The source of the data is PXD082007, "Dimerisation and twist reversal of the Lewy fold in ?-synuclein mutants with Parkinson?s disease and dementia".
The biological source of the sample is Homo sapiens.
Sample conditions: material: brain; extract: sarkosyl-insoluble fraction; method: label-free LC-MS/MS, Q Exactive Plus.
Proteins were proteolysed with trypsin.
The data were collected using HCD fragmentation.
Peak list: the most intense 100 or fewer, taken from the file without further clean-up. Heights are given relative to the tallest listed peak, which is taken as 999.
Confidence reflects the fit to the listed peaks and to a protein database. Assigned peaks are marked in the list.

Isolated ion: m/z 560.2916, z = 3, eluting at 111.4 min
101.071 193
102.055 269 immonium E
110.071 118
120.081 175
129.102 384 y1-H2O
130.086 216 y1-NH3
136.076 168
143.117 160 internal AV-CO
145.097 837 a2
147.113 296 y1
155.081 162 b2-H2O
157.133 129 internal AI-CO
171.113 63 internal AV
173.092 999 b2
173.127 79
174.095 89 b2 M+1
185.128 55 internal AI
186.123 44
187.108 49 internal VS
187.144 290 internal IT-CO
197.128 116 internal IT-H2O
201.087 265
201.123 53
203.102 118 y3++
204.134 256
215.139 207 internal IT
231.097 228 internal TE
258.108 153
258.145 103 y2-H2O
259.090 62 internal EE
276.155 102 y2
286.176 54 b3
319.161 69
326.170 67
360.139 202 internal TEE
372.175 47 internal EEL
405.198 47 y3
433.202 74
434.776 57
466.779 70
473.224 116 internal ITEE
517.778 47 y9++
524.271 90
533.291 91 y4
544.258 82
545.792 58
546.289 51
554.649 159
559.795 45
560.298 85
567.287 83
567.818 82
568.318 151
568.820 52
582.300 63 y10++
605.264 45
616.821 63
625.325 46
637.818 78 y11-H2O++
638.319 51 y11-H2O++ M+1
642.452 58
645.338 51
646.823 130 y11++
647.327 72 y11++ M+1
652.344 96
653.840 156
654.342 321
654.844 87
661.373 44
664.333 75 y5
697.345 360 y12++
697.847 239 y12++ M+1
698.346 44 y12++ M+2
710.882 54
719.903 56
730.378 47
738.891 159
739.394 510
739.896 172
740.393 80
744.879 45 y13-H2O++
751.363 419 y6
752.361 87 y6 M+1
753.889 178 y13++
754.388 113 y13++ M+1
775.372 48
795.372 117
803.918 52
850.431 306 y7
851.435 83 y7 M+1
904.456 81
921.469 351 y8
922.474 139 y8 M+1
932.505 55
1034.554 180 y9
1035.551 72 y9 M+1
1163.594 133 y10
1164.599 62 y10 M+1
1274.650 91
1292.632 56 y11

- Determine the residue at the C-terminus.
  Lysine [K].

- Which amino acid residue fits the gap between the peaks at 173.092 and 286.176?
  Difference 113.084, in line with leucine or isoleucine (L/I) (residue mass 113.084).

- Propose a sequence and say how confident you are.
  TAITEELAVSMKEEK 0.99

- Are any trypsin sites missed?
  1 left uncut: after K12.